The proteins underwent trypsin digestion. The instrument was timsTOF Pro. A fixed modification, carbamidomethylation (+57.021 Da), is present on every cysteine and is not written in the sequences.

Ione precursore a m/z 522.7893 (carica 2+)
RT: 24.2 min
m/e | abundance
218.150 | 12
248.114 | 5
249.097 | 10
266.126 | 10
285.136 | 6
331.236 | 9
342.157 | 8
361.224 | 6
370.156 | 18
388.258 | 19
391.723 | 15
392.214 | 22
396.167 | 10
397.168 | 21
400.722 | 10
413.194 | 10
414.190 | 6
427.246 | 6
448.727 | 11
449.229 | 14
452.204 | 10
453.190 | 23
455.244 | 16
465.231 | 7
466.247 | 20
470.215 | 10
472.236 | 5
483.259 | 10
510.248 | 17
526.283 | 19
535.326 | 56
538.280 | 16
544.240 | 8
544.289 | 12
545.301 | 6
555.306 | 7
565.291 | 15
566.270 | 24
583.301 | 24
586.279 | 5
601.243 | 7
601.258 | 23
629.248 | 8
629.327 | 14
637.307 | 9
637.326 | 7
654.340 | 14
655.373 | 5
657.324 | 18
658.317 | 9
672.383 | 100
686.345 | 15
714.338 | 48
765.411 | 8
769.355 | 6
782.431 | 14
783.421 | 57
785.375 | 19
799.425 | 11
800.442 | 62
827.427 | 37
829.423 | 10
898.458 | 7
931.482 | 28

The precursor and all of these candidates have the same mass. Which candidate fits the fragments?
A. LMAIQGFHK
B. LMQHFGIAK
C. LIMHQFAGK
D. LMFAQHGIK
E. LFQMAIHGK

B

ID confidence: 0.99
Fragment annotation:
672.383  y_6
800.442  y_7
783.421  y_7-NH3
535.326  y_5
714.338  b_6
827.427  b_7
931.482  y_8
392.214  y_7-NH3++
397.168  internal MQH
466.247  y_8++
388.258  y_4
657.324  b_5
510.248  b_4
455.244  internal HFGI
686.345  a_6
629.327  a_5
218.150  y_2
799.425  a_7
266.126  internal QH
413.194  internal QHF
470.215  internal QHFG
400.722  y_7++
331.236  y_3
342.157  internal HFG
898.458  b_8
285.136  internal HF